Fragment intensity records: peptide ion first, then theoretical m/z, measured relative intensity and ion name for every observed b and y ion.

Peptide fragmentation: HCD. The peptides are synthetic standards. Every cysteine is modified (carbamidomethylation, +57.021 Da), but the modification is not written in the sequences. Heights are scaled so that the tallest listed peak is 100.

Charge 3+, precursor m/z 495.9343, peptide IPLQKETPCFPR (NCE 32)
175.119	8	y1
211.144	33	b2
272.172	19	y2
338.665	48	y5²⁺
389.189	4	y6²⁺
419.240	21	y3
517.758	26	y8²⁺
579.271	28	y4
581.787	22	y9²⁺
638.329	44	y10²⁺
676.324	100	y5
686.856	65	y11²⁺
709.424	2	b6
777.371	38	y6
906.414	50	y7
1034.509	35	y8
1162.567	9	y9

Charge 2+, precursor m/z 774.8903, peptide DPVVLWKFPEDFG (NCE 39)
213.087	47	b2
223.108	12	y2
312.155	100	b3
338.135	2	y3
411.224	31	b4
467.177	1	y4
524.308	11	b5
564.230	33	y5
710.387	2	b6
711.298	13	y6
839.393	5	y7
985.551	1	b8
1025.473	2	y8
1138.557	1	y9

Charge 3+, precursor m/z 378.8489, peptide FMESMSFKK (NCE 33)
147.113	100	y1
275.208	55	y2
279.116	24	b2
320.678	9	y5²⁺
364.194	14	y6²⁺
422.276	33	y3
428.715	6	y7²⁺
494.236	13	y8²⁺
495.191	6	b4
509.308	94	y4
640.349	30	y5
727.381	86	y6
856.423	47	y7

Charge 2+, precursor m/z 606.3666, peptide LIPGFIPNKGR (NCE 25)
175.119	1	y1
227.175	3	b2
232.140	1	y2
286.169	1	y5²⁺
324.228	1	b3
342.711	1	y6²⁺
360.235	1	y3
381.250	1	b4
416.245	1	y7²⁺
444.756	1	y8²⁺
474.278	1	y4
493.283	100	y9²⁺
528.318	1	b5
549.825	1	y10²⁺
571.331	5	y5
641.402	1	b6
684.415	1	y6
831.484	1	y7
888.505	1	y8
985.558	7	y9

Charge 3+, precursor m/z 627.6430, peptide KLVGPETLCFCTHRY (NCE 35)
182.081	71	y1
238.124	15	y3²⁺
242.186	39	b2
288.648	10	y4²⁺
312.689	3	b6²⁺
338.182	64	y2
341.255	46	b3
363.213	6	b7²⁺
368.663	14	y5²⁺
398.276	20	b4
419.755	4	b8²⁺
442.198	43	y6²⁺
475.241	61	y3
495.329	3	b5
499.771	2	b9²⁺
522.213	31	y7²⁺
576.289	77	y4
578.755	12	y8²⁺
624.372	24	b6
629.279	21	y9²⁺
693.800	5	y10²⁺
725.419	41	b7
736.320	97	y5
742.326	48	y11²⁺
770.837	68	y12²⁺
820.371	24	y13²⁺
838.503	22	b8
876.913	4	y14²⁺
883.388	86	y6
998.534	9	b9
1043.419	100	y7
1156.503	28	y8
1257.550	15	y9
1386.593	3	y10

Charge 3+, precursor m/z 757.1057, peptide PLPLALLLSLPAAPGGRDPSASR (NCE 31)
175.119	3	y1
211.144	42	b2
308.197	7	b3
421.281	8	b4
492.318	12	b5
500.252	5	y10²⁺
517.273	60	y5
605.402	14	b6
619.815	60	y13²⁺
676.357	28	y14²⁺
718.486	10	b7
719.873	92	y15²⁺
776.416	100	y16²⁺
831.570	4	b8
832.958	66	y17²⁺
889.500	47	y18²⁺
918.602	2	b9
925.018	52	y19²⁺
981.560	11	y20²⁺
1030.087	66	y21²⁺
1238.624	2	y13

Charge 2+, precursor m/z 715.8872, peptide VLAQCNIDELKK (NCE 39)
147.113	42	y1
213.160	100	b2
275.208	49	y2
284.197	14	b3
388.292	16	y3
517.334	23	y4
632.361	34	y5
745.445	14	y6
859.488	21	y7
1019.519	31	y8
1218.615	14	y10

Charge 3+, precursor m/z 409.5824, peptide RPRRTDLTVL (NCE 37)
132.102	60	y1
205.635	2	b3²⁺
231.170	8	y2
254.161	9	b2
283.685	15	b4²⁺
334.209	11	b5²⁺
391.723	100	b6²⁺
409.243	1	y7²⁺
410.262	3	b3
448.265	19	b7²⁺
498.789	11	b8²⁺
548.323	3	b9²⁺